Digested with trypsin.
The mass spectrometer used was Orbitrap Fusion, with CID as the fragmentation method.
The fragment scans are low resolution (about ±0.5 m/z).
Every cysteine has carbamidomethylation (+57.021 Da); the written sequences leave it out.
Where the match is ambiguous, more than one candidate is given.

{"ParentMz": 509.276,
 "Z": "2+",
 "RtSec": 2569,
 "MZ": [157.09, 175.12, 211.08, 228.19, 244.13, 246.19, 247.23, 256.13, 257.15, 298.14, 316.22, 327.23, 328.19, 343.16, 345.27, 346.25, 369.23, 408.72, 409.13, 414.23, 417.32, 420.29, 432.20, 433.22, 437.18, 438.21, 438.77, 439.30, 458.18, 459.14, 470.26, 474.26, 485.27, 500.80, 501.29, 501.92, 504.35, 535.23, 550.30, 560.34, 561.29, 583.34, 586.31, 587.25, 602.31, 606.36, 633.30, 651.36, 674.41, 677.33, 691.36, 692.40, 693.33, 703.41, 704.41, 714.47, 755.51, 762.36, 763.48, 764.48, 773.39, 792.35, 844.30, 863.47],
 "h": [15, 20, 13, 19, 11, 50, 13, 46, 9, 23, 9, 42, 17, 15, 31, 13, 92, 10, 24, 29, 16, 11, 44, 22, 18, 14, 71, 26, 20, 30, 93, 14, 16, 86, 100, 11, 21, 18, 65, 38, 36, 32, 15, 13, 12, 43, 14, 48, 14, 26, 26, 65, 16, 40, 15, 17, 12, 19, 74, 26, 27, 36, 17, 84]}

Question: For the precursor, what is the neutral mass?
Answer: 1016.537 Da. Working: subtract the proton mass 1.00728 from the m/z, then multiply by 2.

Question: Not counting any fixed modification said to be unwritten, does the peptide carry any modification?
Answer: None to report.

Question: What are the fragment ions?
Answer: 175.12 is y1; 246.19 is y2; 345.27 is y3; 432.20 is y4; 560.34 is y5; 691.36 is y6; 762.36 is y7; 256.13 is b3; 327.23 is b4; 458.18 is b5; 586.31 is b6; 157.09 is y1-H2O; 414.23 is y4-H2O; 228.19 is a3 or y2-H2O

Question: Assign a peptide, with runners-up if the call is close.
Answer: {"AAIAMQSVAR": "99%"}

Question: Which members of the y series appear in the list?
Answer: y1, y2, y3, y4, y5, y6 and y7.